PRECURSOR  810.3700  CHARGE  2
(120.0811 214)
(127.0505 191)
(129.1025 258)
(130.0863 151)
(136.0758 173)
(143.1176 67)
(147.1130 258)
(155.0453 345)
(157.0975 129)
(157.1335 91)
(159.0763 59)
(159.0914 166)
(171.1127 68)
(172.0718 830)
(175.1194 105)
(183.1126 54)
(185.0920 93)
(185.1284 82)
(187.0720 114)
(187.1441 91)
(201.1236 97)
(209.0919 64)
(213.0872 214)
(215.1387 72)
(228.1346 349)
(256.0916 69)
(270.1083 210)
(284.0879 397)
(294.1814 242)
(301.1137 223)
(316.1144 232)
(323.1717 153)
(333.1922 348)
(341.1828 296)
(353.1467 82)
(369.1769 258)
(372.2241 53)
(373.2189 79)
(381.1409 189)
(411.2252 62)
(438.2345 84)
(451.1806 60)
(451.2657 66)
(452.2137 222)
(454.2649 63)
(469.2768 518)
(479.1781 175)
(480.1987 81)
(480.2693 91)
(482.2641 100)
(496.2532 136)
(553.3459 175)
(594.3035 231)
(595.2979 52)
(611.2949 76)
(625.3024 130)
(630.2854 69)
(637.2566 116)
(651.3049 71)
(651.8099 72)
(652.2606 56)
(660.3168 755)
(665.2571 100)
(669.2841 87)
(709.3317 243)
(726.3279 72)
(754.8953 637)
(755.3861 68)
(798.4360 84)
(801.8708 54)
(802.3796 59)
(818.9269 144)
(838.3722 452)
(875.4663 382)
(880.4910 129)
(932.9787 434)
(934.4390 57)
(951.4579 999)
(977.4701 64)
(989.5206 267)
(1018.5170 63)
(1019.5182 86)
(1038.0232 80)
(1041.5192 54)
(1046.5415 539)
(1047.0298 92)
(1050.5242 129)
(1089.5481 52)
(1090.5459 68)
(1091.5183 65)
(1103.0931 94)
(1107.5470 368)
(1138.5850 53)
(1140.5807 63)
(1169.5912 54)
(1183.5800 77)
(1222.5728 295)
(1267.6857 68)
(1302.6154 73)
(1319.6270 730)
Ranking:
* GNEPDGVLEDNWFK: very strong, 99%
Modifications: none
Elemental formula: C72H102N18O25
Bond coverage: 11 of 13
Neutral mass: 1618.725 Da
Order not shown by the fragments: G1-N2, N11-W12
What each peak is: 147.1130 = y1; 294.1814 = y2; 594.3035 = y4; 709.3317 = y5; 838.3722 = y6; 951.4579 = y7; 1050.5242 = y8; 1107.5470 = y9; 1222.5728 = y10; 1319.6270 = y11; 660.3168 = y11²⁺; 172.0718 = b2; 301.1137 = b3; 669.2841 = b7; 129.1025 = y1-H2O; 130.0863 = y1-NH3; 934.4390 = y7-NH3; 651.8099 = y11-NH3²⁺; 155.0453 = b2-NH3; 284.0879 = b3-NH3; 381.1409 = b4-NH3; 652.2606 = b7-NH3; 157.0975 = int(GV); 185.0920 = int(PD-CO); 213.0872 = int(PD); 270.1083 = int(PDG); 369.1769 = int(PDGV); 482.2641 = int(PDGVL); 120.0811 = Imm-F; 159.0914 = Imm-W

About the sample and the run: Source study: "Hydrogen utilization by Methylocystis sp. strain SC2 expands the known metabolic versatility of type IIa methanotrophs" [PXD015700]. Sample species: Methylocystis hydrogenophila. Protease used: trypsin. For these measurements the instrument was Q Exactive.